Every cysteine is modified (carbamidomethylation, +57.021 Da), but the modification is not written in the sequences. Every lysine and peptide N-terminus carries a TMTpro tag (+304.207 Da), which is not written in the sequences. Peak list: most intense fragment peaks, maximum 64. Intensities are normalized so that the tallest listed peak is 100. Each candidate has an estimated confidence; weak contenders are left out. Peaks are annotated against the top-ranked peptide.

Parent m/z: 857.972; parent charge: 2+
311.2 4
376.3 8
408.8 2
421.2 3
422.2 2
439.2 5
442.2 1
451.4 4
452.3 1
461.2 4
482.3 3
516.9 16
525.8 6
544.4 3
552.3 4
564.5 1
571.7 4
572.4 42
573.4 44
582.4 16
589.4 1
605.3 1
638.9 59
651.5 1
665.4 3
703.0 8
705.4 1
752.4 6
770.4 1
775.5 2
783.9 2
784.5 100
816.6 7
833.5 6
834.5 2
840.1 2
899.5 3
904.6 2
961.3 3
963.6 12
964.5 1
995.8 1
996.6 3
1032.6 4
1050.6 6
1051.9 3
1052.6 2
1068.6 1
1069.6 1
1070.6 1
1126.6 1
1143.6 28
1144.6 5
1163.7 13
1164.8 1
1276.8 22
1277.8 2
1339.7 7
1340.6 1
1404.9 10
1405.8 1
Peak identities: 311.2 (y2); 439.2 (y3); 552.3 (y4); 665.4 (y5); 752.4 (y6); 899.5 (y7); 1143.6 (y9); 1339.7 (y11); 376.3 (b1); 572.4 (b3); 816.6 (b5); 963.6 (b6); 1050.6 (b7); 1163.7 (b8); 1276.8 (b9); 1404.9 (b10); 421.2 (y3-H2O); 651.5 (b4-H2O); 1032.6 (b7-H2O); 544.4 (a3); 964.5 (b6 M+1); 1144.6 (y9 M+1); 1164.8 (b8 M+1); 1277.8 (b9 M+1); 1340.6 (y11 M+1); 1405.8 (b10 M+1)
Call: APVPFFSLLQYE [0.99]
Modified residues: only the fixed ones; Molecular formula: C78[13C]7H124N14[15N]2O21; Monoisotopic mass: 1713.9302 Da; Matched intensity: 39%; Bond coverage: 8 of 11; Taxon: Homo sapiens; Neutral mass: 1713.929 Da; Peptide ends: one end was not made by the enzyme

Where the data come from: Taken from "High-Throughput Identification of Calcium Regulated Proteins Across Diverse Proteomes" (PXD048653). This one is from Homo sapiens. The sample: strain: HEK293T; material: cell lysate, soluble fraction after heating; treatment: thermal gradient 42-62 °C (PISA); fraction: 3. Proteolysis: trypsin. The spectra come from Orbitrap Eclipse, and fragmentation was by CID. Fragment tolerance: 0.5 m/z.